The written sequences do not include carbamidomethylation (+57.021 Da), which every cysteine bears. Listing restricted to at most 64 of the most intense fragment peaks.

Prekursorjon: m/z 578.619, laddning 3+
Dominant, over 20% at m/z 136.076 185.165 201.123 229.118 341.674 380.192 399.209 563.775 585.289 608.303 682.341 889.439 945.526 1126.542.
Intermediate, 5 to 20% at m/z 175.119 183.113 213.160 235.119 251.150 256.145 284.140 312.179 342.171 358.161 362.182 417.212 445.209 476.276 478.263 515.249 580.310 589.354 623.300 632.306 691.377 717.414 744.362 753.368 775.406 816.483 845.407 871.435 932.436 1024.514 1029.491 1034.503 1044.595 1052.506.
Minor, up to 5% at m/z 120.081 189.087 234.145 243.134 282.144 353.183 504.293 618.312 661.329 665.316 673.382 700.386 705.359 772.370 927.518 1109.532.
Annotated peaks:
175.119  y1
312.179  y2
399.209  y3
585.289  y4
682.341  y5
341.674  y5^2
845.407  y6
932.436  y7
1029.491  y8
515.249  y8^2
1126.542  y9
563.775  y9^2
632.306  y10^2
753.368  y12^2
229.118  b2
358.161  b3
608.303  b5
705.359  b6
353.183  b6^2
889.439  b8
1052.506  b9
284.140  y4-H2O^2
665.316  y5-NH3
623.300  y10-H2O^2
744.362  y12-H2O^2
871.435  b8-H2O
1034.503  b9-H2O
201.123  a2
580.310  a5
1024.514  a9
235.119  int. HP
243.134  int. LE
251.150  int. LH
282.144  int. PPS
362.182  int. ELH-H2O
380.192  int. ELH
445.209  int. PPSY
136.076  imm. Y
Peptide matches:
1) DLELHPPSYPWSHR [0.99]
Share of listed intensity explained: 77%
Protein: Cytochrome c1, heme protein, mitochondrial (CYC1, P08574)
Residues: 86-99
Organism: Homo sapiens
Observed mass: 1732.835 Da

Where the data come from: Source organism: Homo sapiens. Experimental condition: run type: fraction series; strain: Hep3B; material: cells; health: hepatocellular carcinoma; method: Q Exactive, data-dependent LC-MS/MS; fraction: fraction 7. Fragmentation technique: HCD.